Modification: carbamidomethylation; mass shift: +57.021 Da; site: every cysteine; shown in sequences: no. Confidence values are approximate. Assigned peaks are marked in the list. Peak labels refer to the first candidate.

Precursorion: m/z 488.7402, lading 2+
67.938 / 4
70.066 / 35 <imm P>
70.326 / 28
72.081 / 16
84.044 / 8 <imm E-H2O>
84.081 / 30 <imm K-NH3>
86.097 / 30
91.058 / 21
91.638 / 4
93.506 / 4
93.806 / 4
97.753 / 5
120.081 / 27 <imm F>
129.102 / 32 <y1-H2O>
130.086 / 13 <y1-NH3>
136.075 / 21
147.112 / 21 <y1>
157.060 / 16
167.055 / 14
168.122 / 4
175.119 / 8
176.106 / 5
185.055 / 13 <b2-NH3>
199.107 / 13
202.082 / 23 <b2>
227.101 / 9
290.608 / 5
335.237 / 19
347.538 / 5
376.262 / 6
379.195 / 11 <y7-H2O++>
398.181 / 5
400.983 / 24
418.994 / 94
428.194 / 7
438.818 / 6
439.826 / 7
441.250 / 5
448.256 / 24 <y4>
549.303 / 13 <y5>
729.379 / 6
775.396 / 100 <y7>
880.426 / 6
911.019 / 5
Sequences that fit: {"SNPETPGFK": "99%"}
Modified residues: none
Share of listed intensity explained: 46%
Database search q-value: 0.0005
Source protein: alpha-L-rhamnosidase (BKM63_19730, A0A1J7CF70)
Neutral mass: 975.466 Da

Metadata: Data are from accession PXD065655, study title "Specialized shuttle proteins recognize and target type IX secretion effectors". The biological material was derived from Flavobacterium johnsoniae. The sample: strain: CJ1827 (streptomycin-resistant derivative of ATCC 17061); material: cell lysate; medium: Casitone Yeast Extract (CYE); extract: anti-GFP co-immunoprecipitation after DSSO cross-linking. Peptides were generated by digestion with trypsin. Instrument | Q Exactive Plus. Peaks come from MaxQuant's processed lists, in which most multiply charged fragments are given as 1+.